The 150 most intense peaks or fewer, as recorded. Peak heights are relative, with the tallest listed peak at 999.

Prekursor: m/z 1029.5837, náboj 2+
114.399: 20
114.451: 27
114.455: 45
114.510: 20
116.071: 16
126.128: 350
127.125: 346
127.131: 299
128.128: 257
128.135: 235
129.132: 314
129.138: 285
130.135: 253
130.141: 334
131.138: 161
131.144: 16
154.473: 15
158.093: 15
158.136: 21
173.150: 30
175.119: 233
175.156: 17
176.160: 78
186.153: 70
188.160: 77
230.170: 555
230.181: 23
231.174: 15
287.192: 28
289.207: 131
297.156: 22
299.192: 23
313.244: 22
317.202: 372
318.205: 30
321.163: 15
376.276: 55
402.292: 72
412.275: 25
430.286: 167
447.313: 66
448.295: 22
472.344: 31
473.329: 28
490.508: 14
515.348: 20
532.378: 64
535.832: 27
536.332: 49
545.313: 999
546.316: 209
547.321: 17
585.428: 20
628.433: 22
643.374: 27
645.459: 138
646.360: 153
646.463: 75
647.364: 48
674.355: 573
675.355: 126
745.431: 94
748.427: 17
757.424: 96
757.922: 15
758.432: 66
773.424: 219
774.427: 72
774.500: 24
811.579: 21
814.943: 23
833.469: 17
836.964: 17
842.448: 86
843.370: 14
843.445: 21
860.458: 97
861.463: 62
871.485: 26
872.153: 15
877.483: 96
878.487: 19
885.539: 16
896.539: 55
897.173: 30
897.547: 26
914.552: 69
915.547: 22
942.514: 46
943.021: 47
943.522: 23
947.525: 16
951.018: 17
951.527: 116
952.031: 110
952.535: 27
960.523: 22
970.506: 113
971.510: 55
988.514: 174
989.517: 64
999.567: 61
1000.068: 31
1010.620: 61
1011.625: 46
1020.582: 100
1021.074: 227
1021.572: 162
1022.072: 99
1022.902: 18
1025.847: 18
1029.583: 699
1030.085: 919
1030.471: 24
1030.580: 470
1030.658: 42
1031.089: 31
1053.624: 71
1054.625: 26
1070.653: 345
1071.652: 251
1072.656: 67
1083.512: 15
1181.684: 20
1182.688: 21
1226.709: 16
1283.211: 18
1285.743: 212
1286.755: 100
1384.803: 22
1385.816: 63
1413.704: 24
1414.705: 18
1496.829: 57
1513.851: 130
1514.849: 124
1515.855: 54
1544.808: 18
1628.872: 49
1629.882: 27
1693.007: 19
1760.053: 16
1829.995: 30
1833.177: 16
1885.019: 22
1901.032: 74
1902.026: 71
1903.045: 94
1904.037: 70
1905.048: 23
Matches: {"(tmt)-SLDEVSQPAQELK(tmt)R": "very high, 99%"}
Elemental formula: C83[13C]8H154N22[15N]2O29
Theoretical neutral mass: 2057.1523 Da
Precursor error: +0.3 ppm
Source protein: Collagen alpha-3(VI) chain (Col6a3, E9PWQ3)
Protein positions: 560-573
Precursor neutral mass: 2057.153 Da
Order taken from the database: P8-Q10
Peak assignments:
126.128,reporter ion
127.125,reporter ion
127.131,reporter ion
128.128,reporter ion
128.135,reporter ion
129.132,reporter ion
129.138,reporter ion
130.135,reporter ion
130.141,reporter ion
131.138,reporter ion
131.144,reporter ion
158.093,y_1-NH3
175.119,y_1
230.170,whole tag
231.174,whole tag+i
289.207,a_1
297.156,int. QPA
317.202,b_1
318.205,b_1+i
402.292,a_2
412.275,b_2-H2O
430.286,b_2
515.348,y_2-NH3
532.378,y_2
535.832,y_7^2
545.313,b_3
546.316,b_3+i
547.321,b_3+2i
628.433,y_3-NH3
643.374,y_9^2
645.459,y_3
646.360,a_4
646.463,y_3+i
647.364,a_4+i
674.355,b_4
675.355,b_4+i
745.431,a_5
748.427,y_11-H2O^2
757.424,y_11^2
757.922,y_11^2+i
773.424,b_5
774.427,b_5+i
774.500,y_4
814.943,y_12^2
842.448,b_6-H2O
843.445,b_6-H2O+i
860.458,b_6
861.463,b_6+i
871.485,y_13^2
885.539,y_5-NH3
896.539,int. PAQELK(tmt)
897.547,int. PAQELK(tmt)+i
960.523,a_7
970.506,b_7-H2O
971.510,b_7-H2O+i
988.514,b_7
989.517,b_7+i
1020.582,precursor-H2O^2
1021.074,precursor-NH3^2
1021.572,precursor-NH3^2+i
1022.072,precursor-NH3^2+2i
1029.583,precursor^2
1030.085,precursor^2+i
1030.580,precursor^2+2i
1031.089,precursor^2+3i
1053.624,y_7-NH3
1054.625,y_7-NH3+i
1070.653,y_7
1071.652,y_7+i
1072.656,y_7+2i
1181.684,y_8-NH3
1182.688,y_8-NH3+i
1285.743,y_9
1286.755,y_9+i
1384.803,y_10
1413.704,b_11
1414.705,b_11+i
1496.829,y_11-NH3
1513.851,y_11
1514.849,y_11+i
1515.855,y_11+2i
1628.872,y_12
1629.882,y_12+i

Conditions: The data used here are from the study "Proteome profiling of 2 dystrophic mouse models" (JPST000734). Sample from Mus musculus. Sample details: strain: C57BL/6 background; material: tibialis anterior muscle; health: mixed: healthy and Duchenne muscular dystrophy models; multiplexed genotypes: wild type, mdx, mdx52 (3 mice each); fraction: IEF fraction 56. Peptides were produced with trypsin as the protease. Acquired on Q Exactive with HCD.